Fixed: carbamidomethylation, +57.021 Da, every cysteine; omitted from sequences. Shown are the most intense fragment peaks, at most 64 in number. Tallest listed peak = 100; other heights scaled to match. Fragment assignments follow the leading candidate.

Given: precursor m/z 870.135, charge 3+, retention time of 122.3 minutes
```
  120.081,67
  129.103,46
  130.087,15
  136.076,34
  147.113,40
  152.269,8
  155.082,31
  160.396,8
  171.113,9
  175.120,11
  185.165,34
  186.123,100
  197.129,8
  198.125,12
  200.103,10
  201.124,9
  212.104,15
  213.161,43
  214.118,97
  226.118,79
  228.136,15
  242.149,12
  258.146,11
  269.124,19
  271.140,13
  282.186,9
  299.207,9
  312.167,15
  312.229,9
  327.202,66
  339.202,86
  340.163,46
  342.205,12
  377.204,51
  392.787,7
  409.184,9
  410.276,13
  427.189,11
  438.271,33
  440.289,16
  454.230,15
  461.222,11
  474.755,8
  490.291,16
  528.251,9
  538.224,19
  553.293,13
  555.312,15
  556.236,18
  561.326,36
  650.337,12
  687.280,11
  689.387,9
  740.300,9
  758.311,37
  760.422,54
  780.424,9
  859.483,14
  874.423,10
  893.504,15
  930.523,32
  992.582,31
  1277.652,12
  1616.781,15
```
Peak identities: 147.113 = y1 +K, 377.204 = y3 +TE, 490.291 = y4 +L, 561.326 = y5 +A, 689.387 = y6 +Q, 760.422 = y7 +A, 859.483 = y8 +V, 930.523 = y9 +A, 1277.652 = y12 +SEM, 1616.781 = y17, 214.118 = b2 +NV, 327.202 = b3 +L, 440.289 = b4 +L, 555.312 = b5 +D, 780.424 = b7 +PQ, 893.504 = b8 +L, 992.582 = b9 +V, 129.103 = y1-H2O, 130.087 = y1-NH3, 258.146 = y2-H2O, 186.123 = a2, 299.207 = a3, 155.082 = int(PG), 171.113 = int(AV), 185.165 = int(VL-CO), 197.129 = int(VP), 198.125 = int(PQ-CO), 200.103 = int(AQ), 212.104 = int(PGG), 213.161 = int(VL), 226.118 = int(PQ), 242.149 = int(QL), 269.124 = int(PGGG), 271.140 = int(AQA), 339.202 = int(PQL), 340.163 = int(PGGGA), 342.205 = int(LLD), 438.271 = int(PQLV), 454.230 = int(LDPQ)
Shortlist:
1. NVLLDPQLVPGGGASEMAVAQALTEK, very strong
Mods: none | Formula: C113H190N30O38S | Cleavages seen: 16 of 25 | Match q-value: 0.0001 | Source protein: T-complex protein 1 subunit gamma (CCT3, A0ABI7XF76) | Species: Felis catus | Precursor neutral mass: 2607.383 Da | Stretches of unproven order: N1-V2, P6-Q7, P10-A14, S15-M17, T24-E25

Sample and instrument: The sample derives from Felis catus. The sample: material: brain tissue; health: healthy. The digestion used trypsin. Instrument: Q Exactive HF (fragmentation by HCD).